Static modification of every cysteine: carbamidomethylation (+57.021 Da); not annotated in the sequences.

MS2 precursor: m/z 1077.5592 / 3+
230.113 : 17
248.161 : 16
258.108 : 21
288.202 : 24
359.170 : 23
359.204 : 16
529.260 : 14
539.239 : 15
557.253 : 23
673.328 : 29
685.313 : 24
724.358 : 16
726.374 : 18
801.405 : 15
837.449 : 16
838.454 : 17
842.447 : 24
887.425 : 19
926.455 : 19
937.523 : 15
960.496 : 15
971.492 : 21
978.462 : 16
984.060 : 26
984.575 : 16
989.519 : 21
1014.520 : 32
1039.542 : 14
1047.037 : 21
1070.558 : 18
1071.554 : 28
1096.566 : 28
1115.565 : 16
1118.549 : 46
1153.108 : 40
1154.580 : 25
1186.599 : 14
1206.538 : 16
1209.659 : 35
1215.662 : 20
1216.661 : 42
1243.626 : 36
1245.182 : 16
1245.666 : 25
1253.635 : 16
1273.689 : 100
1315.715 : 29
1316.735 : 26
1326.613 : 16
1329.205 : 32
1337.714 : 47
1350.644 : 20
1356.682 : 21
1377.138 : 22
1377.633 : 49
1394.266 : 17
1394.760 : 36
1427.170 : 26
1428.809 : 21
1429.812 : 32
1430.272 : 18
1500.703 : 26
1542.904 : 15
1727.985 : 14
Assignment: GEGEALQGAILVDAHLAASAIGATPTARPEDTK [high]
Modified residues: none
Chemical formula: C138H228N40O49
Error: -0.7 ppm
Share of listed intensity explained: 45%
Order taken from the database: G1-A5, A14-I21, P25-D31, T32-K33
Peak labels:
- 230.113: internal AAS
- 248.161: y2+
- 258.108: internal GEA
- 529.260: a6+
- 539.239: b6-H2O+
- 557.253: b6+
- 685.313: b7+
- 926.455: b10+
- 989.519: y20++
- 1014.520: y9+
- 1039.542: b11+
- 1047.037: y21++
- 1071.554: precursor-H2O+++
- 1096.566: y22++
- 1115.565: y10+
- 1153.108: y23++
- 1186.599: y11+
- 1209.659: y24++
- 1243.626: y12+
- 1245.182: y25++
- 1253.635: b13+
- 1273.689: y26++
- 1329.205: y27-NH3++
- 1337.714: y27++
- 1394.266: y28++
- 1394.760: y28++ M+1

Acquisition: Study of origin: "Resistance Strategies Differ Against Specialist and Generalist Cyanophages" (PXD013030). Sample conditions: organism: Synechococcus; treatment: uninfected. Enzymatic digestion was performed using trypsin. Mass spectrometer Q Exactive, fragmentation HCD.